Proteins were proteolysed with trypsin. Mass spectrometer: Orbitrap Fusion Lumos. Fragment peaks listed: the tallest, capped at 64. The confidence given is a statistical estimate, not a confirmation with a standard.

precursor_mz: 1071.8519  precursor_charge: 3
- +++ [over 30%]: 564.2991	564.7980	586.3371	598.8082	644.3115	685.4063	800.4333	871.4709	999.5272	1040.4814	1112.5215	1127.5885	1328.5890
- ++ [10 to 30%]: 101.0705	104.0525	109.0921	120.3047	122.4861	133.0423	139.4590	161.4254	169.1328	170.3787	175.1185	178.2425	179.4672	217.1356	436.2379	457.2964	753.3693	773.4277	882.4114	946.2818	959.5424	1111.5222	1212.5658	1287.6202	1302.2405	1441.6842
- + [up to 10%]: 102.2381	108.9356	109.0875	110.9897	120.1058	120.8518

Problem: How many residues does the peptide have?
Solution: Number of residues: 26.

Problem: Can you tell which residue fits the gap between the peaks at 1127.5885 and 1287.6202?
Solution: Taking the difference yields 160.0317, in agreement with cysteine (C) with carbamidomethylation, residue mass 160.0306.

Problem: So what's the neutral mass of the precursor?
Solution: A neutral mass of 3212.534 Da follows from (m/z − 1.00728) × 3.

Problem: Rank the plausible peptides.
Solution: [TMT6plex]-QVEVDAQQC[Carbamidomethyl]MLEILDTAGTEQFTAMR
Probability correct: 99%
Other possibilities: none in contention

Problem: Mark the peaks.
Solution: 101.0705 (immonium Q), 104.0525 (immonium M), 133.0423 (immonium C(cam)), 175.1185 (y1), 457.2964 (b2), 586.3371 (b3), 685.4063 (b4), 753.3693 (y6), 800.4333 (b5), 871.4709 (b6), 882.4114 (y7), 999.5272 (b7), 1040.4814 (y9), 1111.5222 (y10), 1112.5215 (y10 M+1), 1127.5885 (b8), 1212.5658 (y11), 1287.6202 (b9)